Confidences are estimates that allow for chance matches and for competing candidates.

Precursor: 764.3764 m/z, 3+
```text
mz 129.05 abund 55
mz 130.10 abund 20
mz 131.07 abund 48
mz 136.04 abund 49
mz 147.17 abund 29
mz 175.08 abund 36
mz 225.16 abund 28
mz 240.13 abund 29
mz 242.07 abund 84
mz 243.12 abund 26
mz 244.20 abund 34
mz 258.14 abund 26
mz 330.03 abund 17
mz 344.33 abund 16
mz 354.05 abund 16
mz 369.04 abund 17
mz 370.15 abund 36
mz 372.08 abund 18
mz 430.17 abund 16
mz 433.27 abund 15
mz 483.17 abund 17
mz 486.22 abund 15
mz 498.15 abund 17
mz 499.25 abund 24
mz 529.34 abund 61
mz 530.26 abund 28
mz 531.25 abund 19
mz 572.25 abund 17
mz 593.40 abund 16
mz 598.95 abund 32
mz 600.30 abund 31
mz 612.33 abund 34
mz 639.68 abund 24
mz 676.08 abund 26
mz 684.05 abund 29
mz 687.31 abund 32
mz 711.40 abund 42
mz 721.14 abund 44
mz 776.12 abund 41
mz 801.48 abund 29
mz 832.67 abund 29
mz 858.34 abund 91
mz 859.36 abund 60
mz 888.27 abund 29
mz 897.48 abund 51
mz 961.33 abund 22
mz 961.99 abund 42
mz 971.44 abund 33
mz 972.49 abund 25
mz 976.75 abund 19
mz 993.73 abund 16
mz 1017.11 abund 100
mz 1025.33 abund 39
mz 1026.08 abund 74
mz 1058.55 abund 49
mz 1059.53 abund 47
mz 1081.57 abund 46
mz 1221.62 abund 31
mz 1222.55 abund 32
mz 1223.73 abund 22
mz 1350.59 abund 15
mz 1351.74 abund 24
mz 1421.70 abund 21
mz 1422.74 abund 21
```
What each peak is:
ion	m/z
y1	175.08
y4	529.34
y5	600.30
y6	687.31
y6++	344.33
y7	801.48
y8	858.34
y8++	430.17
y9	971.44
y9++	486.22
y10	1058.55
y11	1221.62
y12	1350.59
y12++	676.08
y13	1421.70
y13++	711.40
y14++	776.12
y15++	832.67
y17++	961.33
y18++	1025.33
y18+++	684.05
b2	242.07
b3	370.15
b4	499.25
b2-NH3	225.16
Imm-Y	136.04
y4 13C	530.26
y8 13C	859.36
y9 13C	972.49
y13 13C	1422.74
Hits:
#1 IQQEELEAEYSLGNSAPKER, probability 0.99
Formula: C97H155N27O37 | Theoretical neutral mass: 2290.1077 Da | Precursor error: -0.2 ppm | Matched intensity: 50% | Observed mass: 2290.107 Da | Order taken from the database: I1-Q2, P17-E19

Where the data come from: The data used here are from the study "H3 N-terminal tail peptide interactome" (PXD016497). Derived from Xenopus laevis. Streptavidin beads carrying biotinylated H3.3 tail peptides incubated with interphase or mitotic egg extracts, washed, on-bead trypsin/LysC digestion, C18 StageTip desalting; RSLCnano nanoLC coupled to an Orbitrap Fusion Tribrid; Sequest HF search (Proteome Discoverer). Conditions of this sample: material: egg extract; extract: biotinylated H3.3 N-terminal tail peptide pull-down, streptavidin beads. The sample was digested using trypsin. Which fragmentation method? HCD. MS2 resolution: low (0.5 m/z tolerance).